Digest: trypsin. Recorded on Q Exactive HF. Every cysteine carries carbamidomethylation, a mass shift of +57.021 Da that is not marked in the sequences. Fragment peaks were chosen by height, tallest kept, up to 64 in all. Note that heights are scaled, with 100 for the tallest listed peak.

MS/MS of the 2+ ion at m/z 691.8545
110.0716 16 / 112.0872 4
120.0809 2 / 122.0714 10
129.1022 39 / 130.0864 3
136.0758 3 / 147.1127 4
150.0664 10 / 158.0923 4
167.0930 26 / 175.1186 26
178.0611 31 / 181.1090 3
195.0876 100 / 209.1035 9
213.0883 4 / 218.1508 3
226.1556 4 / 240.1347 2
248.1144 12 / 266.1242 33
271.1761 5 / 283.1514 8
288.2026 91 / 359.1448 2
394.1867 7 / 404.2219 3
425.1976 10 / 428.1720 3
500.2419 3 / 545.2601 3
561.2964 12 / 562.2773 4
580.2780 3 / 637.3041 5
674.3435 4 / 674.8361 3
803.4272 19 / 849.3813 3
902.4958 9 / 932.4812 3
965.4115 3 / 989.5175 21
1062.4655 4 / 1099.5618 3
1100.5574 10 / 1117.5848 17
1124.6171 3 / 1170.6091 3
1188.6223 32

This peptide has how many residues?
13 residues long.

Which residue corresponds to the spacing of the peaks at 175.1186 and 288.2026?
The match is leucine or isoleucine (L/I): gap 113.0840, residue mass 113.0841.

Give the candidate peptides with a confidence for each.
GHAQSVIETGDLR, probability 0.99

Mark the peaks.
immonium H = 110.07; immonium R-17 = 112.09; y1-17 = 158.09; a2 = 167.09; y1 = 175.12; int. HA-28 = 181.11; b2 = 195.09; int. HA = 209.10; b3-18 = 248.11; b3 = 266.12; y2-17 = 271.18; y2 = 288.20; b4 = 394.19; y5 = 561.30; b6-18 = 562.28; b6 = 580.28; y7 = 803.43; y8 = 902.50; y9 = 989.52; y10-18 = 1099.56; y10-17 = 1100.56; y10 = 1117.58; y11-18 = 1170.61; y11 = 1188.62

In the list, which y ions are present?
y1, y2, y5, y7, y8, y9, y10 and y11.

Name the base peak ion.
m/z 195.0876: b2, the first 2 residues (GH), charge 1+.

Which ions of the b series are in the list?
b2, b3, b4 and b6.

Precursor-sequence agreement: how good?
Error in ppm: -0.4 (calculated m/z 691.8548).